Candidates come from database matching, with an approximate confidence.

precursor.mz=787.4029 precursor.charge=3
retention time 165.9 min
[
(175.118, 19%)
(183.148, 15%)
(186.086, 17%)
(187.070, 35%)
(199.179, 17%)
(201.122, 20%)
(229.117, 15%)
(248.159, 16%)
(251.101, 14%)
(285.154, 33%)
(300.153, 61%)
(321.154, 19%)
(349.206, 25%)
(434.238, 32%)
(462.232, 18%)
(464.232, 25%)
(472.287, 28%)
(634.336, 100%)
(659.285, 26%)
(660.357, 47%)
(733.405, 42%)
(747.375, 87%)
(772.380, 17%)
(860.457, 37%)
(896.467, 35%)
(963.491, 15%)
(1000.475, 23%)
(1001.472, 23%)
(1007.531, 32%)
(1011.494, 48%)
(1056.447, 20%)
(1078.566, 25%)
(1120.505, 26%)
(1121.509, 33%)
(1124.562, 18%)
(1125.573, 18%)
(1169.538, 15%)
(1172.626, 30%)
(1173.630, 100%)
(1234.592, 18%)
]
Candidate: NAVLDEANNDILAFLSGMPVTR (0.99)
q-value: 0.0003; Residues the ladder does not order: N1-A2, L4-D10, S16-M18, P19-T21
Fragment matches: 175.118 is y1, 472.287 is y4, 747.375 is y7, 860.457 is y8, 1007.531 is y9, 1078.566 is y10, 186.086 is b2, 285.154 is b3, 1056.447 is b10, 1169.538 is b11, 1173.630 is y11-H2O

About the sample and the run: Derived from Mus musculus. Recorded for this sample: genotype: wild type. Proteins were cut into peptides with trypsin. Acquisition: HCD on Q Exactive Plus.